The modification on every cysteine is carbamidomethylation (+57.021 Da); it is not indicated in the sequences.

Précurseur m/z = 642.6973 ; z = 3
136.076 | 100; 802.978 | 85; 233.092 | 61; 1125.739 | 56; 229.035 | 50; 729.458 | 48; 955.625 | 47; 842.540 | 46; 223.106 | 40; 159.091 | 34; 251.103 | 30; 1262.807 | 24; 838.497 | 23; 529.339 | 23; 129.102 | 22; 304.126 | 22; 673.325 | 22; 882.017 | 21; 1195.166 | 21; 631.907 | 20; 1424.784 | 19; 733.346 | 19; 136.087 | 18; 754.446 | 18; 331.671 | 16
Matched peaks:
- y4, 529.339
- y6 +SL, 729.458
- y7 +I, 842.540
- y8 +I, 955.625
- y10 +GL, 1125.739
- y11 +H, 1262.807
- y11(2+), 631.907
- y14(2+) +SAS, 754.446
- y15(2+) +P, 802.978
- y16(2+) +A, 838.497
- y17(2+) +S, 882.017
- b2 +YS, 251.103
- b2-H2O, 233.092
- b3-H2O, 304.126
- a2, 223.106
- Imm-Y, 136.076
Proposed sequence: YSAPSASHGLIISLQLLR - confident, 99%
Theoretical neutral mass: 1925.0734 Da
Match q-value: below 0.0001
Order not fixed by the main ion series: S5-S7, G9-L10, S13-L14, Q15-R18

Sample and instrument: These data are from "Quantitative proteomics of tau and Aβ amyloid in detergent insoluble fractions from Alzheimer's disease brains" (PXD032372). Sample species: Homo sapiens. Sample conditions: material: frontal cortex; clinical group: Alzheimer's disease. enzyme=trypsin. These are HCD spectra acquired on Orbitrap Eclipse.